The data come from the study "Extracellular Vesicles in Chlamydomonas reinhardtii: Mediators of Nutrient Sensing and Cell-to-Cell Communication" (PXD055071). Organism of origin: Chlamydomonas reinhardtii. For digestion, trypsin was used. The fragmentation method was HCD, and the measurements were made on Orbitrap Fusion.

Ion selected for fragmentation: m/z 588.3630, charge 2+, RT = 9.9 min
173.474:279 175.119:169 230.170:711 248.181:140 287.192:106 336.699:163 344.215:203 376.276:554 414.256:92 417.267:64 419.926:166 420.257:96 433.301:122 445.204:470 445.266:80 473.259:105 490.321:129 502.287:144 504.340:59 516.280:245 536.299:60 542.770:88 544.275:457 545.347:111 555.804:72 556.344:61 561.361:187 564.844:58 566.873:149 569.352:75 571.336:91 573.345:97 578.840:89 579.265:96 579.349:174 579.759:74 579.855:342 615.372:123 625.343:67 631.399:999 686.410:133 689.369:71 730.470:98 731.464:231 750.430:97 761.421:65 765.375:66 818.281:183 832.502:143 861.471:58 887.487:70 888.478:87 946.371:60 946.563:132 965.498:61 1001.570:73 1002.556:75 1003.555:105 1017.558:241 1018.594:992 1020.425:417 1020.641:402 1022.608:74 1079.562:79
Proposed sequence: (+229.16)-NTGIAGGK(+229.16)
Reliability: secure, 99%
Alternatives: none found
Calculated mass: 1174.7076 Da
Precursor mass error: +3.3 ppm
Explained intensity: 26%
Bond coverage: 7 of 7
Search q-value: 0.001
Protein's organism: Chlamydomonas reinhardtii
Measured neutral mass: 1174.711 Da
Residues whose order the peaks leave open: none
Assigned peaks: 376.276 -> y1, 433.301 -> y2, 490.321 -> y3, 561.361 -> y4, 731.464 -> y6, 344.215 -> b1, 445.266 -> b2, 502.287 -> b3, 615.372 -> b4, 686.410 -> b5, 417.267 -> a2, 579.855 -> prec-NH3++, 230.170 -> cleaved tag